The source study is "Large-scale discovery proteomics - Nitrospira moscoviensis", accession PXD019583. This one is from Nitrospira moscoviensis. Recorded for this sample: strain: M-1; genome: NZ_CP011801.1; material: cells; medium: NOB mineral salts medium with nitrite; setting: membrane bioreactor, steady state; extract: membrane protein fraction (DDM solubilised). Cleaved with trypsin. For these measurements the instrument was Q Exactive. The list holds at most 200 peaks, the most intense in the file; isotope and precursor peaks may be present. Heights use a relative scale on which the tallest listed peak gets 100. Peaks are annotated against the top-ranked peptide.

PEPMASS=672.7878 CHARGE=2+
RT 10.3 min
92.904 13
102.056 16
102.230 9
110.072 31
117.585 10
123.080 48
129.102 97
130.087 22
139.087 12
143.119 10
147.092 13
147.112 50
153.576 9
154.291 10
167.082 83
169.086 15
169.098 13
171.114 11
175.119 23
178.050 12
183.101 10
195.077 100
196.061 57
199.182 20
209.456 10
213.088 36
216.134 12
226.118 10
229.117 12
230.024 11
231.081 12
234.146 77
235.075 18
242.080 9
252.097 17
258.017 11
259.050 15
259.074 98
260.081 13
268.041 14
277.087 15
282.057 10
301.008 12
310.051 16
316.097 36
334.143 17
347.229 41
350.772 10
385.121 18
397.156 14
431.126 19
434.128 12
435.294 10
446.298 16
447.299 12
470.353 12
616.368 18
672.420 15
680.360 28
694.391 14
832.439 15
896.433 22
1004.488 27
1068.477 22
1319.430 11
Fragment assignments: 147.112 = y1; 234.146 = y2; 347.229 = y3; 446.298 = y4; 680.360 = y6; 896.433 = y8; 1068.477 = y10; 277.087 = b2; 129.102 = y1-H2O; 130.087 = y1-NH3; 216.134 = y2-H2O; 616.368 = y6-CH4SO; 832.439 = y8-CH4SO; 1004.488 = y10-CH4SO; 213.088 = b2-CH4SO; 259.074 = b2-H2O; 316.097 = b3-H2O; 431.126 = b4-H2O; 102.056 = a1; 334.143 = int(SM[Oxidation]V)
Top hit: EM[Oxidation]GDSESM[Oxidation]VISK
Match confidence: firm
Calculated mass: 1343.5585 Da
Cleavages seen: 7 of 11
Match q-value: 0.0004
Observed mass: 1343.561 Da
Order not fixed by the main ion series: E1-M2, G3-D4, S5-E6, S7-M8